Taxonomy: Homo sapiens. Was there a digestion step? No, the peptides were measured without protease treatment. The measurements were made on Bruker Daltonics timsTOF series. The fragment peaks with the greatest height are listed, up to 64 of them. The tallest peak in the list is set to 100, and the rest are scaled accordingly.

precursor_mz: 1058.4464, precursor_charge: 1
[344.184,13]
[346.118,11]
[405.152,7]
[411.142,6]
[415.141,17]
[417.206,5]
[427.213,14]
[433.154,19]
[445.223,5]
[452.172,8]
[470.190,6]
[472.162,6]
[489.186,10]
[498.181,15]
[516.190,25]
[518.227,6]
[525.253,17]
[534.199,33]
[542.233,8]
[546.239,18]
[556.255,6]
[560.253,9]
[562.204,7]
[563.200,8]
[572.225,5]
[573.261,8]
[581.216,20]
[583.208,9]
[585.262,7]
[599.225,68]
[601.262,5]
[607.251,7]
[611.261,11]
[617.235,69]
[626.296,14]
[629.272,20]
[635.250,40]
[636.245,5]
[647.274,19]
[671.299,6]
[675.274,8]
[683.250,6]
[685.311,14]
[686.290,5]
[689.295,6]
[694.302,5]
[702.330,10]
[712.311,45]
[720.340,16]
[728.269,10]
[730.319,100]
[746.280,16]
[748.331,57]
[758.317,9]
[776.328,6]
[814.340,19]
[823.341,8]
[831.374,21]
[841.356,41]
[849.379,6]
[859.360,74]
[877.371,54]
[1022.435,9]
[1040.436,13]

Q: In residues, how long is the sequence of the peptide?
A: Its length is 9 residues.

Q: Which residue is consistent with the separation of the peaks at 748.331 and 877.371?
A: For a gap of 129.040, the match is glutamate (E), with residue mass 129.043.

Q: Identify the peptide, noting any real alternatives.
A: TSDETTLEY
ID confidence: very high

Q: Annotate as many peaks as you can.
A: y4 (525.25), y5 +T (626.30), b4 (433.15), b5 +T (534.20), b6 +T (635.25), b7 +L (748.33), b8 +E (877.37), b4-18 (415.14), b5-18 (516.19), b6-18 (617.24), b7-18 (730.32), b8-18 (859.36), a6 (607.25), a7 (720.34), a8 (849.38), precursor-18 (1040.44), int. TLE (344.18), int. DET (346.12), int. ETTL (445.22), b6 M+1 (636.25)

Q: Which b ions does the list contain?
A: b4, b5, b6, b7 and b8.

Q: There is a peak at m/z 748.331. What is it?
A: The peak at m/z 748.331 is the ion b7, which here means the first 7 residues (TSDETTL), charge 1+.

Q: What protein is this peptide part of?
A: Protein ELYS (AHCTF1, Q8WYP5), residues 1313 to 1321.

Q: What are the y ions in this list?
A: y4 and y5.